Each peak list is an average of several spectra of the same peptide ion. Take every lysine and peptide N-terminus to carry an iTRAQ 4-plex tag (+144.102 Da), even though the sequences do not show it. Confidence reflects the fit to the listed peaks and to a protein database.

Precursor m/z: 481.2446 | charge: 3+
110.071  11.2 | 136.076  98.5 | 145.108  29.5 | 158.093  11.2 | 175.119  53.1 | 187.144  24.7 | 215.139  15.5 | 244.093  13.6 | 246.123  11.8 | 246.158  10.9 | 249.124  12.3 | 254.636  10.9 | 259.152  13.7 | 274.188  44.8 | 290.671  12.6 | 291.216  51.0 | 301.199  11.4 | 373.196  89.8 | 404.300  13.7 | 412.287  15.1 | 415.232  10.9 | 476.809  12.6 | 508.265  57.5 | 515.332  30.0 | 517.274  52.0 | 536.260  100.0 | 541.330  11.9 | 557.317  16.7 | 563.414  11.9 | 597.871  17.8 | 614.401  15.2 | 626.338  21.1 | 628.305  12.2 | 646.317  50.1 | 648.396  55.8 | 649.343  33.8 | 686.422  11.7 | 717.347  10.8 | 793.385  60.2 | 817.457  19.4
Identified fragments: 175.119 = y1 +R, 274.188 = y2 +V, 517.274 = y4 +NE, 646.317 = y5 +E, 793.385 = y6 +F, 259.152 = b1 +N, 373.196 = b2 +N, 536.260 = b3 +Y, 649.343 = b4 +L, 158.093 = y1-NH3, 628.305 = y5-H2O, 508.265 = a3, 244.093 = internal EN, 136.076 = immonium Y, 145.108 = intact tag
Suggested sequence: NNYLFENEVR, 0.99
Modified residues: only the fixed ones; Matched intensity: 62%; Backbone bonds with an ion: 8 of 9; Order taken from the database: N7-E8

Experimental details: The sample analysed here came from Plasmodium falciparum. The fragments were produced by HCD.